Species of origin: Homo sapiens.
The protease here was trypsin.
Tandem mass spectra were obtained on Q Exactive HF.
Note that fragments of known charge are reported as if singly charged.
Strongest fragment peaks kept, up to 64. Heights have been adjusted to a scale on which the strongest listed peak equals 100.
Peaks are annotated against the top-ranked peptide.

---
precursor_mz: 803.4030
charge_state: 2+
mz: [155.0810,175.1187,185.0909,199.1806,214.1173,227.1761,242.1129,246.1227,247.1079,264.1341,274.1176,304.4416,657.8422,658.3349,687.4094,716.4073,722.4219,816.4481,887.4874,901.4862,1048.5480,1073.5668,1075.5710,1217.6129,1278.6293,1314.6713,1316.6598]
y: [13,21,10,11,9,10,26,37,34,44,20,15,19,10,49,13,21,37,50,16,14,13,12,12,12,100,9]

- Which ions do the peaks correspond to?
  175.1187 (y(1) +R) | 687.4094 (y(6)) | 816.4481 (y(7) +E) | 887.4874 (y(8) +A) | 1073.5668 (y(9) +W) | 1217.6129 (y(11) +GS) | 1314.6713 (y(12) +P) | 657.8422 (y(12)++) | 274.1176 (b(2)-H2O) | 264.1341 (a(2)) | 155.0810 (int(PG)) | 242.1129 (int(PGS))

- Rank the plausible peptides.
  QYPGSWAEGTLQLR [0.99]

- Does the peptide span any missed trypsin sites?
  Zero.

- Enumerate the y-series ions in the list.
  y1, y6, y7, y8, y9, y11 and y12.

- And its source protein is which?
  Synaptotagmin-like protein 4 (SYTL4, Q96C24), residues 648 to 661.